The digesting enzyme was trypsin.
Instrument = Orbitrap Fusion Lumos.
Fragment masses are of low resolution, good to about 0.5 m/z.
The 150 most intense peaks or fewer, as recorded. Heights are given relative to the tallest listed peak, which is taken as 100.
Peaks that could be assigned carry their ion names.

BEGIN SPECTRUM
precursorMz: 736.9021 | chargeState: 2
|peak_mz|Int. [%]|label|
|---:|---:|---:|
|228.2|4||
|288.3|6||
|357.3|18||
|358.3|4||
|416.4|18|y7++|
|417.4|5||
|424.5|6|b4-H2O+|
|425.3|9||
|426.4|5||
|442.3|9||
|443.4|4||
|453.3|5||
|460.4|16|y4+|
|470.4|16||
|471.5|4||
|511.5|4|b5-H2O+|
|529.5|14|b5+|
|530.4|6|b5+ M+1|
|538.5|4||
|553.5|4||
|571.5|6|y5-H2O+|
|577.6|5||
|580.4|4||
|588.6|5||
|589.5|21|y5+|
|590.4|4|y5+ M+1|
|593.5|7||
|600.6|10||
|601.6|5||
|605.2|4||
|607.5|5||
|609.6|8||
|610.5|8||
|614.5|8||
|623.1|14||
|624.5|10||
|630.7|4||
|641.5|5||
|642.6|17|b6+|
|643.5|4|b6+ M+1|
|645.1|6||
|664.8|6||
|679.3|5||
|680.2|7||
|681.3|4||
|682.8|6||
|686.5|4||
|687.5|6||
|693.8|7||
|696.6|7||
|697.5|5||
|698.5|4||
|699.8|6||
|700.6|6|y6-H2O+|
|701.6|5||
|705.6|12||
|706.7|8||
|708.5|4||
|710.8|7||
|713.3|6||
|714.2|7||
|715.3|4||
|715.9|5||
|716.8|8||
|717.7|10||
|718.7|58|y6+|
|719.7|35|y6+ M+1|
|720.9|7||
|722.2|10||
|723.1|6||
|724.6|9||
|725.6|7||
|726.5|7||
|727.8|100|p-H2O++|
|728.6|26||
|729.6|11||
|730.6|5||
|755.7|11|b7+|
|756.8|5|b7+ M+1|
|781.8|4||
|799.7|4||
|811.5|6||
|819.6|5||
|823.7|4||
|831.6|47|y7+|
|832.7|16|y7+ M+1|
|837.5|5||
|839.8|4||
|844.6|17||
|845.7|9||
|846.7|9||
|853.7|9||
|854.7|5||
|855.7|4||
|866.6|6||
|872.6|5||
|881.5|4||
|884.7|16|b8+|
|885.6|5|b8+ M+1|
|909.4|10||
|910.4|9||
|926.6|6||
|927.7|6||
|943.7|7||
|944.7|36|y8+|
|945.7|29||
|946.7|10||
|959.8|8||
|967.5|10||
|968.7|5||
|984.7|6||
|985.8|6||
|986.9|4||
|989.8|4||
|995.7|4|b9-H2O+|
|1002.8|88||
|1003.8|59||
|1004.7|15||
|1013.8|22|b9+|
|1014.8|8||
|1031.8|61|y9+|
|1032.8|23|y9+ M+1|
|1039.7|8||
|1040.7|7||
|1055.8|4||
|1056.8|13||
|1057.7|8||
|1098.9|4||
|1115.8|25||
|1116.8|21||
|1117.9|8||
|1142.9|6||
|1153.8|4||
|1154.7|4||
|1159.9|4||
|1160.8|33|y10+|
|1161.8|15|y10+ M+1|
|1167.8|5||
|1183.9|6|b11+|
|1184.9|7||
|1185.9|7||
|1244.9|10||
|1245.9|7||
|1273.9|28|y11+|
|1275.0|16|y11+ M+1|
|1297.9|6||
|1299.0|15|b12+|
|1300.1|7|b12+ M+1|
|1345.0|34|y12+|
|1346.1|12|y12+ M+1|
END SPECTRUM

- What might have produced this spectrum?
  KAIESLLEEGIDR
Chance of being right: 0.99

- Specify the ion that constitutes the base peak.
  The signal at m/z 727.8 is annotated p-H2O++: the whole peptide after loss of water.

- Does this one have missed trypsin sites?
  Yes; the enzyme missed 1, after K1.

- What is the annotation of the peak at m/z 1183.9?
  The m/z 1183.9 peak is b11+, meaning the first 11 residues (KAIESLLEEGI), charge 1+.